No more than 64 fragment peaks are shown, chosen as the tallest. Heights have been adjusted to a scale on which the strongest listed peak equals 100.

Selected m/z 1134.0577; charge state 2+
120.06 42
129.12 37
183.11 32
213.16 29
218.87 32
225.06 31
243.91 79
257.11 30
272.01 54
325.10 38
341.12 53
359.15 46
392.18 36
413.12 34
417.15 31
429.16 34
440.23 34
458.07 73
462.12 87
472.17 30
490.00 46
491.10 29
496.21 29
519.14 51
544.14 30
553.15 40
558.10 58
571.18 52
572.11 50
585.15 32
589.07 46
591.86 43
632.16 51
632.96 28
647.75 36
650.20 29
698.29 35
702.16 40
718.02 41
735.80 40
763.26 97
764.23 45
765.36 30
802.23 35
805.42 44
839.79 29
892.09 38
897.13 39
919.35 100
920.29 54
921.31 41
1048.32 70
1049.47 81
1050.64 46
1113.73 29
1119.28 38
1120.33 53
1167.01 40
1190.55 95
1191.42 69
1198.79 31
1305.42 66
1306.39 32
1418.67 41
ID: MSDGVVLFIDAAEGVMLNTER - 99%
Calculated monoisotopic mass: 2266.0974 Da
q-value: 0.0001
Observed mass: 2266.101 Da
Ion assignments:
120.06 42 imm(F)
129.12 37 ?
183.11 32 ?
213.16 29 ?
218.87 32 b2
225.06 31 ?
243.91 79 ?
257.11 30 ?
272.01 54 ?
325.10 38 ?
341.12 53 ?
359.15 46 ?
392.18 36 ?
413.12 34 ?
417.15 31 ?
429.16 34 ?
440.23 34 ?
458.07 73 ?
462.12 87 ?
472.17 30 b5-H2O
490.00 46 b5
491.10 29 ?
496.21 29 ?
519.14 51 y4
544.14 30 ?
553.15 40 ?
558.10 58 ?
571.18 52 ?
572.11 50 ?
585.15 32 ?
589.07 46 b6
591.86 43 ?
632.16 51 y5
632.96 28 y5 M+1
647.75 36 ?
650.20 29 ?
698.29 35 ?
702.16 40 b7
718.02 41 ?
735.80 40 ?
763.26 97 y6
764.23 45 y6 M+1
765.36 30 ?
802.23 35 ?
805.42 44 ?
839.79 29 y15^2+
892.09 38 ?
897.13 39 ?
919.35 100 y8
920.29 54 y8 M+1
921.31 41 ?
1048.32 70 y9
1049.47 81 ?
1050.64 46 ?
1113.73 29 ?
1119.28 38 y10
1120.33 53 ?
1167.01 40 ?
1190.55 95 y11
1191.42 69 y11 M+1
1198.79 31 ?
1305.42 66 y12
1306.39 32 y12 M+1
1418.67 41 y13

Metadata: Species listed for the study: Drosophila melanogaster and Homo sapiens. The sample: strain: S2. Proteins were proteolysed with trypsin. Spectra were acquired on Orbitrap Fusion. Fragment m/z values are accurate only to about 0.5.